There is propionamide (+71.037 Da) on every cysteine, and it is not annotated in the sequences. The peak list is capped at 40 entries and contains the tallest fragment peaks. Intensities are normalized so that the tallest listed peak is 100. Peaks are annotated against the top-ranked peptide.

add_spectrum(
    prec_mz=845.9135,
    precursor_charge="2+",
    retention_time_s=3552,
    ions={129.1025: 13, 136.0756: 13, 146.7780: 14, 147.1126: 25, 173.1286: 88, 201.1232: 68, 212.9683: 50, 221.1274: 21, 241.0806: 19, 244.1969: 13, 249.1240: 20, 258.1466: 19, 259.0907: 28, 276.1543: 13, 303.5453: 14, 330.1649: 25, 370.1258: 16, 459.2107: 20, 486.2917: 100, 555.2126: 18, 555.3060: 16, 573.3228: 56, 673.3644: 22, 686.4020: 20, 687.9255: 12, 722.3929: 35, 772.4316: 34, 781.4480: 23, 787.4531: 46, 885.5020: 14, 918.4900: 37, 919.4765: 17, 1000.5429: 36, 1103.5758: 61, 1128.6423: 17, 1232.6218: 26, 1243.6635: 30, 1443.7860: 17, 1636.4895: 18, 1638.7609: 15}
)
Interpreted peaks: y1-H2O+ = 129.1025; y1+ = 147.1126; a2+ = 173.1286; b2+ = 201.1232; internal EE-H2O = 241.0806; y2-H2O+ = 258.1466; internal EE = 259.0907; y2+ = 276.1543; b3+ = 330.1649; b4+ = 459.2107; y4+ = 486.2917; y5-H2O+ = 555.3060; y5+ = 573.3228; y6+ = 686.4020; y7+ = 787.4531; y8+ = 918.4900; y10+ = 1103.5758; y11+ = 1232.6218
Putative peptide: SLEEEGQMTLSPLEK, probability 0.99
Modifications: none; Elemental formula: C71H119N17O28S; Error: -0.4 ppm; Intensity explained: 59%; Protein match: Nestin (NES, A0AAA9SDR8); Residues: 954-968; Measured neutral mass: 1689.812 Da; Stretches of unproven order: S1-L2, G6-Q7, P12-L13
Probably co-isolated: TFSLDKDIVTNVSPR (2+, m/z 846.45): b2+ = 249.1240; y6+ = 673.3644; y7+ = 772.4316; y9+ = 1000.5429; y10+ = 1128.6423; y11+ = 1243.6635; y13+ = 1443.7860

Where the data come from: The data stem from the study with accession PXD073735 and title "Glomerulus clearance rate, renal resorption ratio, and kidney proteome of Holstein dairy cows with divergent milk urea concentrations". The sample comes from Bos taurus. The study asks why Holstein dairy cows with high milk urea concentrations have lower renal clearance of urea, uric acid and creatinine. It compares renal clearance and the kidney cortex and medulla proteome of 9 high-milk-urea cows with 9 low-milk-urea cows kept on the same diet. Sample conditions: strain: German Holstein; material: kidney cortex and medulla; medium: total mixed ration, 15% crude protein. Proteolysis: trypsin. The instrument in this experiment was Q Exactive HF.